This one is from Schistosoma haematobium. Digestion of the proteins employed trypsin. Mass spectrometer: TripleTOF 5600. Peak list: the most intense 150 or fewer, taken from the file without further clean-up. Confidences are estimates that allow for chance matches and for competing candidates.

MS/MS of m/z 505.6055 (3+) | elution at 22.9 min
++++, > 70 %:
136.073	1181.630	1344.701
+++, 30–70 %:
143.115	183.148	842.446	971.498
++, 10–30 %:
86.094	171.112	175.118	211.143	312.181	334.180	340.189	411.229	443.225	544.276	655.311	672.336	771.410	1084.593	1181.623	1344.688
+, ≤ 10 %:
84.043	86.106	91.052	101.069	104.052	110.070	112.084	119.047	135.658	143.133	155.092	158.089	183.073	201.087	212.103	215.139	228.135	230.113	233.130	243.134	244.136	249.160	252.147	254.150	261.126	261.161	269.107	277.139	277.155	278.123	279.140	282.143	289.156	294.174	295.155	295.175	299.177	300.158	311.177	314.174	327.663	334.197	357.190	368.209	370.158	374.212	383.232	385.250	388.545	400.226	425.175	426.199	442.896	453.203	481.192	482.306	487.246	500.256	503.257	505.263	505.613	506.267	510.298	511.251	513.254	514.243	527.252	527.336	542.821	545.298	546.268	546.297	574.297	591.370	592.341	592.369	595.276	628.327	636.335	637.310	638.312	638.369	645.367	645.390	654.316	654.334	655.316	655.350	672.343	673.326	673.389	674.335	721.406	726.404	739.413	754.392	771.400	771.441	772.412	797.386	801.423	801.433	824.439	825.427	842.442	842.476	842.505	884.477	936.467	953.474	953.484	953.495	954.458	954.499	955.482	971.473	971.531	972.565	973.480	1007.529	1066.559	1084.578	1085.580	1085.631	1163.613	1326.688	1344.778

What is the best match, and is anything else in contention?
GLYPLEAVQTMHR, probability 0.99

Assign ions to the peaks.
ion	m/z
immonium E-H2O	84.043
immonium L/I	86.094
immonium Q	101.069
immonium M	104.052
immonium H	110.070
immonium Y	136.073
b2	171.112
y1	175.118
internal-PL-CO	183.148
internal-EA	201.087
internal-PL	211.143
internal-QT-H2O	212.103
internal-LE-CO	215.139
internal-VQ	228.135
internal-QT	230.113
internal-YP-CO	233.130
internal-LE	243.134
internal-LE M+1	244.136
internal-LY-CO	249.160
internal-YP	261.126
internal-MH	269.107
internal-LY	277.155
internal-EAV-H2O	282.143
y2-H2O	294.174
y2-NH3	295.155
internal-AVQ	299.177
internal-EAV	300.158
y2	312.181
internal-LEA	314.174
y5-H2O(2+)	327.663
b3	334.180
internal-PLE	340.189
internal-TMH	370.158
internal-LYP	374.212
internal-AVQT	400.226
internal-PLEA	411.229
y3-NH3	426.199
y3	443.225
internal-YPLE	503.257
internal-PLEAV	510.298
y4-NH3	527.252
y4	544.276
y5-H2O	654.316
y5-NH3	655.311
b6-H2O	655.350
y5	672.336
b7-H2O	726.404
y6	771.400
y6 M+1	772.412
y7-H2O	824.439
y7-NH3	825.427
y7	842.442
y8-H2O	953.474
y8-NH3	954.458
b9-NH3	954.499
y8	971.473
b9	971.531
y9-H2O	1066.559
y9	1084.578
y9 M+1	1085.580
y10-H2O	1163.613
y10	1181.623
y11-H2O	1326.688
y11	1344.688

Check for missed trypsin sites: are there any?
It has none.